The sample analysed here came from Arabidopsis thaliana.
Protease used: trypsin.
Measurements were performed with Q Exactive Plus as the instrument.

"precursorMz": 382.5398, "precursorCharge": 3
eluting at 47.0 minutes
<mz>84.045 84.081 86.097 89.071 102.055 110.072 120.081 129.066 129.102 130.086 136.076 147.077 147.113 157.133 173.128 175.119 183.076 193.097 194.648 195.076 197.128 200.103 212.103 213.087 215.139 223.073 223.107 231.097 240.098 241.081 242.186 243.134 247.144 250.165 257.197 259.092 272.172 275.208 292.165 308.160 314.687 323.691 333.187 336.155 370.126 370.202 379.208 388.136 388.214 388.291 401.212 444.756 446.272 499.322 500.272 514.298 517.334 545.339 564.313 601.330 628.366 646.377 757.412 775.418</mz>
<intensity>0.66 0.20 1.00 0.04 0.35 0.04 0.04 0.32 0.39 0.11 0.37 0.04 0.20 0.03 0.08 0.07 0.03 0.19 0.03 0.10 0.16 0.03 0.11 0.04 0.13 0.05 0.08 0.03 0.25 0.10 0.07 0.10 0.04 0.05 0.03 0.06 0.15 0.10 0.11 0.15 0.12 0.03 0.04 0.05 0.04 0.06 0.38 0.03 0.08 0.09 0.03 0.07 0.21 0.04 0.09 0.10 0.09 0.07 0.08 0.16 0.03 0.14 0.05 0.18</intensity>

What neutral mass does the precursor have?
1144.598 Da. Working: subtract the proton mass 1.00728 from the m/z, then multiply by 3.

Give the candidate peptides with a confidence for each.
EQIEEELKK
Conf.: 99%
Next best: n/a

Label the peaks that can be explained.
84.05: E-H2O immonium, 84.08: K-NH3 immonium, 86.10: L/I immonium, 102.06: a(1), 129.10: y(1)-H2O, 130.09: y(1)-NH3, 147.11: y(1), 194.65: y(3) 2+, 215.14: int IE-CO, 231.10: int EE-CO, 240.10: b(2)-H2O, 241.08: b(2)-NH3, 242.19: int LK, 243.13: int IE, 250.17: y(4)-H2O 2+, 257.20: y(2)-H2O, 259.09: int EE, 275.21: y(2), 314.69: y(5)-H2O 2+, 323.69: y(5) 2+, 370.13: int EEE-H2O, 379.21: y(6)-H2O 2+, 388.14: int EEE, 388.21: y(6) 2+, 388.29: y(3), 444.76: y(7) 2+, 499.32: y(4)-H2O, 500.27: y(8)-NH3 2+, 517.33: y(4), 628.37: y(5)-H2O, 646.38: y(5), 757.41: y(6)-H2O, 775.42: y(6)

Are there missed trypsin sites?
1 missed, following K8.

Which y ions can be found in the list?
y1, y2, y3, y4, y5, y6 and y7.

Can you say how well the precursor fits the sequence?
The error is 0.0 ppm, given a calculated m/z of 382.5398.

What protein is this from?
Agmatine deiminase (AIH, Q8GWW7), residues 193 to 201 (other genes whose proteins hold it: 3).